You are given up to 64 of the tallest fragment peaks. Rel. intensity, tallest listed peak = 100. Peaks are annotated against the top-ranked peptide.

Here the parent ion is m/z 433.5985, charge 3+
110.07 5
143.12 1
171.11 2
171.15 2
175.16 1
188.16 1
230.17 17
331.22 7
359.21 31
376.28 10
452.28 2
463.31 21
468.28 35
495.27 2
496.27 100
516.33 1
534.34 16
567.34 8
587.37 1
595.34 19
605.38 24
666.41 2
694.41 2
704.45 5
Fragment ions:
* 376.28 = y1 +K[+229.1629]
* 463.31 = y2 +S
* 534.34 = y3 +A
* 605.38 = y4 +A
* 704.45 = y5 +V
* 359.21 = b1 +[+229.1629]-E
* 496.27 = b2 +H
* 595.34 = b3 +V
* 694.41 = b4 +V
* 516.33 = y3-H2O
* 587.37 = y4-H2O
* 331.22 = a1
* 468.28 = a2
* 567.34 = a3
* 666.41 = a4
* 143.12 = int VA-CO
* 171.11 = int VA
* 110.07 = immonium H
* 230.17 = tag ion
Suggested sequence: [+229.1629]-EHVVAASK[+229.1629]
Match probability: 99%
Lower-ranked matches: nothing close
PTMs: a TMT 6/10/11-plex tag on the N-terminus and a TMT 6/10/11-plex tag on K8 | Formula: C52[13C]8H101N13[15N]2O16 | Matched intensity: 97% | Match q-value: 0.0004 | Source protein: Eukaryotic translation initiation factor 3 subunit C (Eif3c, Q8R1B4) | Residues: 733-740 | Stretches of unproven order: none

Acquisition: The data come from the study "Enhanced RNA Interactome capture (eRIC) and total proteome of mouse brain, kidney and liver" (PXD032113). This one is from Mus musculus. Organ cryosections UV-crosslinked (254 nm) or not, lysed, poly(A) RNPs captured on LNA2.T beads and RNase-eluted; SP3 digestion, TMT10plex labelling, high-pH fractionation; nano-LC C18 on Orbitrap Fusion Lumos, positive DDA. The sample: strain: C57BL/6J; genotype: wild type. Digestion: trypsin. The mass spectrometer used for acquisition was Orbitrap Fusion Lumos.